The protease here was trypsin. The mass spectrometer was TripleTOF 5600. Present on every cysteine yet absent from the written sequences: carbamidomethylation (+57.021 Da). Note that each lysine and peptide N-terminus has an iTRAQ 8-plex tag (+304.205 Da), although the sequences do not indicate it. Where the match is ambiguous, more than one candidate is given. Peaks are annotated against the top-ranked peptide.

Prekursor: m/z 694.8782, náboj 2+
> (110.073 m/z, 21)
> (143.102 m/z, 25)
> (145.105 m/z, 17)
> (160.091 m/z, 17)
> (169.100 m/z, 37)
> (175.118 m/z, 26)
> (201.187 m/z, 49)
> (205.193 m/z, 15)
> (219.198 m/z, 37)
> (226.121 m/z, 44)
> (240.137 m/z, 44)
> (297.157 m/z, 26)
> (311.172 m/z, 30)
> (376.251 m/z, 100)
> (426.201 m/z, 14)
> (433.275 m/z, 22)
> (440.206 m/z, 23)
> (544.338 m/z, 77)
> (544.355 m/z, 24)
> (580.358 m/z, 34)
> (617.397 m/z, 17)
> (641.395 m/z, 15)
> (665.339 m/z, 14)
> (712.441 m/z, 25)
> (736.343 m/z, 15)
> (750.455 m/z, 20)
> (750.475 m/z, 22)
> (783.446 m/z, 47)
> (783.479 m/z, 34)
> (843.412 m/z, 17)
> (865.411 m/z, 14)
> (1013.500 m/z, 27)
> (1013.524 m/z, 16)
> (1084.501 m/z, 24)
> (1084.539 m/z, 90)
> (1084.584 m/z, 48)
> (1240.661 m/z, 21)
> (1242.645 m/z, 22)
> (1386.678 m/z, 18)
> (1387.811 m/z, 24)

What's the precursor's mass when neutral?
The calculation (m/z − 1.00728) × 2 returns 1387.742 Da.

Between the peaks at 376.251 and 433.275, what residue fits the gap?
The residue mass of glycine (G) is 57.021, which matches the gap of 57.024.

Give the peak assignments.
y1 = 175.12; y7 = 843.41; y9 = 1013.52; b1 = 376.25; b2 = 433.28; b4 = 617.40

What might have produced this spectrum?
AGLAWNAPER (prob. 0.99)

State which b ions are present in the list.
b1, b2 and b4.